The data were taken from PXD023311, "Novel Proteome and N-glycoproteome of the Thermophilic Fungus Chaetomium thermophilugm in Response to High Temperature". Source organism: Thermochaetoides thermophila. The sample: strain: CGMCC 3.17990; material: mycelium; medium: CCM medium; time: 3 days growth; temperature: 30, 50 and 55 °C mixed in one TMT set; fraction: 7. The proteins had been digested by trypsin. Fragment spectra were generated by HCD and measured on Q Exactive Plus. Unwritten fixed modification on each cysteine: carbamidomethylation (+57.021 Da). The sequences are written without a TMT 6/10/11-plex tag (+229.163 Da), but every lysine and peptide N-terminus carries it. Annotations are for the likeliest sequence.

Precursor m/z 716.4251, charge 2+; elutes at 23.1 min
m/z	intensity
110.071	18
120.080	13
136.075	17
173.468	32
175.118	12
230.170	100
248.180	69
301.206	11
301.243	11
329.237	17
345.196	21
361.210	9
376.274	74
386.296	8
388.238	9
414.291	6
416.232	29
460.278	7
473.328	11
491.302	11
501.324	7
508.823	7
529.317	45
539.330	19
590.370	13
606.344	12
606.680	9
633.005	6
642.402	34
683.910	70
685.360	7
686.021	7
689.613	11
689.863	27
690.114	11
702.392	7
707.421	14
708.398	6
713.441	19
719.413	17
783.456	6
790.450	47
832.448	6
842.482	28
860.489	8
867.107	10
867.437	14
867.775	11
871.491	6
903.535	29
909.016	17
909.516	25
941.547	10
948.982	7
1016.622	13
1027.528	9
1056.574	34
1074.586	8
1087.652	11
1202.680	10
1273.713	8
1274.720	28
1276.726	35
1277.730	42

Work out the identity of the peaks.
y1 at 376.274 | y2 at 491.302 | y3 at 590.370 | y4 at 719.413 | y5 at 790.450 | y6 at 903.535 | y7 at 1016.622 | y8 at 1087.652 | b1 at 345.196 | b2 at 416.232 | b3 at 529.317 | b4 at 642.402 | b5 at 713.441 | b6 at 842.482 | b7 at 941.547 | b8 at 1056.574 | y4-NH3 at 702.392 | a2 at 388.238 | a3 at 501.324 | p-H2O++ at 707.421 | tag ion at 230.170

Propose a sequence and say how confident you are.
DALIAEVDK
Match probability: 99%

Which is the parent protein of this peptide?
Large ribosomal subunit protein bL28m (CTHT_0000620, G0RYU6, Chaetomium thermophilum), residues 195 to 203.

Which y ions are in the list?
y1, y2, y3, y4, y5, y6, y7 and y8.